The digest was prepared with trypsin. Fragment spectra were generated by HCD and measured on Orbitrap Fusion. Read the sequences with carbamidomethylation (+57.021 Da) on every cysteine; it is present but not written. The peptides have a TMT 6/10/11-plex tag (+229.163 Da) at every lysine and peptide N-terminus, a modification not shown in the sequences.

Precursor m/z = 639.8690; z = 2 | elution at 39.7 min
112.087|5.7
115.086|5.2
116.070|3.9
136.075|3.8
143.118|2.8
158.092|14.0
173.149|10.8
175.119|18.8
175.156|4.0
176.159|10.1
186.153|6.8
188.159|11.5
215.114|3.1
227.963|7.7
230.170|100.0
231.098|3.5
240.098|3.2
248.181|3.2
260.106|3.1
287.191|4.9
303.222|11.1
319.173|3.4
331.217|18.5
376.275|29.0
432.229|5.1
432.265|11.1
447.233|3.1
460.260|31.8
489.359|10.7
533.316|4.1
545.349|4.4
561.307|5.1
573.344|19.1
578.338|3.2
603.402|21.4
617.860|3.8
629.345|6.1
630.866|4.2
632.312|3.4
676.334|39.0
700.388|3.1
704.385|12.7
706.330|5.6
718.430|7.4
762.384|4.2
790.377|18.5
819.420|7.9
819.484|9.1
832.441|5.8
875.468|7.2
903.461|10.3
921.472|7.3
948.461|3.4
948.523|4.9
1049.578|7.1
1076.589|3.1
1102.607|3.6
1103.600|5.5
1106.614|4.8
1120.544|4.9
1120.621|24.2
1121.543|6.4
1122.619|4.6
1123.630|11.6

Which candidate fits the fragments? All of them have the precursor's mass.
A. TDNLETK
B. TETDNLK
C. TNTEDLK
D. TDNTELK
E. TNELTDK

TETDNLK, listed as B. The number of matched b and y ions is 4 for A, 12 for B, 6 for C, 6 for D and 4 for E.

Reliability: confident
Ion assignments:
376.275 y(1) +K
489.359 y(2) +L
603.402 y(3) +N
718.430 y(4) +D
819.484 y(5) +T
948.523 y(6) +E
331.217 b(1) +T
460.260 b(2) +E
561.307 b(3) +T
676.334 b(4) +D
790.377 b(5) +N
903.461 b(6) +L
303.222 a(1)
432.265 a(2)
533.316 a(3)
762.384 a(5)
875.468 a(6)
630.866 precursor-H2O^2
230.170 whole tag